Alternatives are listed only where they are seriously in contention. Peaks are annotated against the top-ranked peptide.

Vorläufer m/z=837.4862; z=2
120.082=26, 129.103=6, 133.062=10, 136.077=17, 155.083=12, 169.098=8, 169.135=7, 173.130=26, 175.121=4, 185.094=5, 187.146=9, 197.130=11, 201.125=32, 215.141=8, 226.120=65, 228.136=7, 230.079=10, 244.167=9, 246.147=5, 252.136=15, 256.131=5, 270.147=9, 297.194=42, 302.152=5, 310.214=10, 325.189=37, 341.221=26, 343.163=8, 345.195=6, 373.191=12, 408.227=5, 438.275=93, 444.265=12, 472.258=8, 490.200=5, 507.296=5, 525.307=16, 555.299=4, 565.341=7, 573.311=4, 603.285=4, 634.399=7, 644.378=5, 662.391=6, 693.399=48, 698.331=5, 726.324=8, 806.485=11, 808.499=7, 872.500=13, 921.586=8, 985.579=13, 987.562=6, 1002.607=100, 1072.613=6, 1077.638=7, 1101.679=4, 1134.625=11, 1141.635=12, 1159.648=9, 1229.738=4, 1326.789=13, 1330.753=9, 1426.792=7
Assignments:
ion	m/z
y2+ +PK	244.167
y3+ +P	341.221
y4+ +P	438.275
y5+ +S	525.307
y7+ +PA	693.399
y8+ +L	806.485
y10+ +PV	1002.607
y11+ +V	1101.679
y13+ +GA	1229.738
y14+ +P	1326.789
b2+ +TV	201.125
b6+	573.311
y1-H2O+	129.103
y5-H2O+	507.296
y10-NH3+	985.579
b6-H2O+	555.299
a2+	173.130
internal-PG	155.083
internal-PA	169.098
internal-VP-CO	169.135
internal-SP	185.094
internal-VP	197.130
internal-PGA	226.120
internal-GAV	228.136
internal-PAS	256.131
internal-FPG	302.152
internal-PVL	310.214
internal-PGAV	325.189
internal-FPGA	373.191
internal-PVLPAS	565.341
F immonium	120.082
Interpretation: TVFPGAVPVLPASPPPK 99%
Chemical formula: C81H128N18O20
Theoretical neutral mass: 1672.9552 Da
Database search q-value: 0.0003
From protein: Epidermal growth factor receptor substrate 15-like 1 (EPS15L1, Q9UBC2)
Position in protein: 217-233
Taxon: Homo sapiens
Order not shown by the fragments: T1-V2, G5-A6, P8-V9, P11-A12, P16-K17

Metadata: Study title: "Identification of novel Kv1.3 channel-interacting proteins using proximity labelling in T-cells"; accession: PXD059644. Species: Homo sapiens. Proximity-labelling proteomics to find proteins interacting with the Kv1.3 potassium channel in Jurkat T cells. TurboID was fused to the N or C terminus of Kv1.3, or to a C-terminal fusion lacking the PDZ-binding motif, and stably expressed. Biotinylated proteins (streptavidin pull-down) and whole-cell proteomes were compared with untransduced control cells (n=3 per group). Conditions of this sample: strain: Jurkat clone E6-1; material: cells; medium: RPMI-1640 with 10% FBS. The digest was prepared with trypsin. Mass spectrometer: Q Exactive. Charge deconvolution was applied to those fragments whose charge was readable.